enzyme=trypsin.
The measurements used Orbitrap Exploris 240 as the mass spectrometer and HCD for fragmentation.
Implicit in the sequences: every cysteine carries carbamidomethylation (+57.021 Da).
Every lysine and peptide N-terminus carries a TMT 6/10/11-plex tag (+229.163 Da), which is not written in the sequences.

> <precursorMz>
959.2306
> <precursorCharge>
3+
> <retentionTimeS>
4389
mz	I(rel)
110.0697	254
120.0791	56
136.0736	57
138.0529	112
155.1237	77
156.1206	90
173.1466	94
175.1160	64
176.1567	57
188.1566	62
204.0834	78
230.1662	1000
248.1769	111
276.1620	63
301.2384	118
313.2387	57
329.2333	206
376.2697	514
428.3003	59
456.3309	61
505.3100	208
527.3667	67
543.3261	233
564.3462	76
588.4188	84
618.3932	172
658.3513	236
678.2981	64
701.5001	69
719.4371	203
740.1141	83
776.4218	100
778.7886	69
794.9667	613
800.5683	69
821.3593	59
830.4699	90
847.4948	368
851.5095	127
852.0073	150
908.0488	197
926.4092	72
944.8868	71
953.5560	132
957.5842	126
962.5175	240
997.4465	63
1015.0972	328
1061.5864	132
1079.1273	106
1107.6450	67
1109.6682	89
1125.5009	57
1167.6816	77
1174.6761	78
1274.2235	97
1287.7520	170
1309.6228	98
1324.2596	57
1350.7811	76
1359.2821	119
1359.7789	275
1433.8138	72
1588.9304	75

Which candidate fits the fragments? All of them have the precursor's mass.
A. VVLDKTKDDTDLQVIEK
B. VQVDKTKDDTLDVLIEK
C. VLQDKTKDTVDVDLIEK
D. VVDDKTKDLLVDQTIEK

Answer D: VVDDKTKDLLVDQTIEK.

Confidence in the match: firm
Peak assignments: 230.1662 intact tag | 301.2384 a1 | 329.2333 b1 | 376.2697 y1 | 428.3003 b2 | 505.3100 y2 | 543.3261 b3 | 618.3932 y3 | 658.3513 b4 | 719.4371 y4 | 794.9667 b8++ | 830.4699 y5-NH3 | 847.4948 y5 | 851.5095 b9++ | 852.0073 b9++ isotope | 908.0488 b10++ | 953.5560 prec-NH3+++ | 957.5842 b11++ | 962.5175 y6 | 1015.0972 b12++ | 1061.5864 y7 | 1079.1273 b13++ | 1109.6682 y13++ | 1174.6761 y8 | 1274.2235 y16++ | 1287.7520 y9 | 1588.9304 b8